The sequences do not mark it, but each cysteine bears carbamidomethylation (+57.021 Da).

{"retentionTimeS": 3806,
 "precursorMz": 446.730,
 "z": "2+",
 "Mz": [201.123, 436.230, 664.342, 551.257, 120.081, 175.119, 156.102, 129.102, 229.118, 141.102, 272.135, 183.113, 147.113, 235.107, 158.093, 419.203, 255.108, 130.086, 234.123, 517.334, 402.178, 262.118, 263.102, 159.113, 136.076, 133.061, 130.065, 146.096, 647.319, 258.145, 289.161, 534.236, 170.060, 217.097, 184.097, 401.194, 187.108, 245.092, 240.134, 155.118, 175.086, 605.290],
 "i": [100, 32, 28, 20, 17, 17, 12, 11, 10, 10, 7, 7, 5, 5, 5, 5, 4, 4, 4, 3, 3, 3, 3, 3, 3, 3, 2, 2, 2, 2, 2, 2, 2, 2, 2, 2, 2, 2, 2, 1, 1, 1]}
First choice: DILDFNR (near certain)
Mods: none
Formula: C39H61N11O13
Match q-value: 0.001
From protein: Glutamate mutase epsilon subunit (glmE, Q73KI2)
Residues: 441-447
Organism: Treponema denticola
Neutral mass: 891.445 Da
Order taken from the database: D1-I2
Annotated peaks:
120.081	immonium F
158.093	y1-17
175.119	y1
201.123	a2
229.118	b2
234.123	internal FN-28
235.107	internal DF-28
262.118	internal FN
263.102	internal DF
272.135	y2-17
289.161	y2
419.203	y3-17
436.230	y3
534.236	y4-17
551.257	y4
647.319	y5-17
664.342	y5

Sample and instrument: Sample organism: Treponema denticola ATCC 35405. The proteins had been digested by trypsin. MS/MS acquired on Q Exactive.